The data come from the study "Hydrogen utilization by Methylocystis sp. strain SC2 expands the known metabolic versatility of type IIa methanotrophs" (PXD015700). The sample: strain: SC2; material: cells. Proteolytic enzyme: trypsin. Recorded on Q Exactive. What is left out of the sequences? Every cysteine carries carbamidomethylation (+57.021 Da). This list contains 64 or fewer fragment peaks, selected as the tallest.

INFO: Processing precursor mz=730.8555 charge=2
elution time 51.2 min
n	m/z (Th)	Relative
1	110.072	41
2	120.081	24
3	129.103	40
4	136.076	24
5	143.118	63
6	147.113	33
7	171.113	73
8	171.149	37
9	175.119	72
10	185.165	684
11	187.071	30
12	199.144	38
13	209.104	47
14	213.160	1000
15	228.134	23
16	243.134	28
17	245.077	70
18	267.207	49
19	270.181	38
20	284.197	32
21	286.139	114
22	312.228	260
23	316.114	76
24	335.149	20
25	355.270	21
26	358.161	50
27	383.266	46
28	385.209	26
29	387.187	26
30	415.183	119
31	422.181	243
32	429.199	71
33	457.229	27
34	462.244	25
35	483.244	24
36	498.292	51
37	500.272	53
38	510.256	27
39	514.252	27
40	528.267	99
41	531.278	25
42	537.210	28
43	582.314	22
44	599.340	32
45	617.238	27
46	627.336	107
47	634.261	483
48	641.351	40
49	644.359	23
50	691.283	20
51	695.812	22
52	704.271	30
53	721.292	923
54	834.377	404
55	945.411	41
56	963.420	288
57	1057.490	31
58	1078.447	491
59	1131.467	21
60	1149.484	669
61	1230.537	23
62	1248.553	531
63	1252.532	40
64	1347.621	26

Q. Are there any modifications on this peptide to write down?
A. No, none.

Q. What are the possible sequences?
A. IVVADEISPDSCR [0.99]

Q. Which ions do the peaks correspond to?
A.
175.119,y1
335.149,y2
422.181,y3
537.210,y4
634.261,y5
721.292,y6
834.377,y7
963.420,y8
1078.447,y9
1149.484,y10
1248.553,y11
1347.621,y12
213.160,b2
312.228,b3
383.266,b4
498.292,b5
627.336,b6
617.238,y5-NH3
704.271,y6-NH3
945.411,y8-H2O
1131.467,y10-H2O
1230.537,y11-H2O
185.165,a2
355.270,a4
599.340,a6
143.118,VA-CO internal
171.113,VA internal
171.149,VV-CO internal
187.071,AD internal
199.144,VV internal
243.134,EI internal
245.077,DE internal
270.181,VVA internal
286.139,VAD internal
316.114,ADE internal
358.161,DEI internal
385.209,VVAD internal
415.183,VADE internal
429.199,ADEI internal

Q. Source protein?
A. Phosphoribosylaminoimidazole-succinocarboxamide synthase (purC1, A0A9W6GWJ3, Methylocystis echinoides), residues 213 to 225; number of other genes with the same peptide: 1.

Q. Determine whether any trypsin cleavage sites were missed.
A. No site was missed.

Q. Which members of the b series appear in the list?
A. b2, b3, b4, b5 and b6.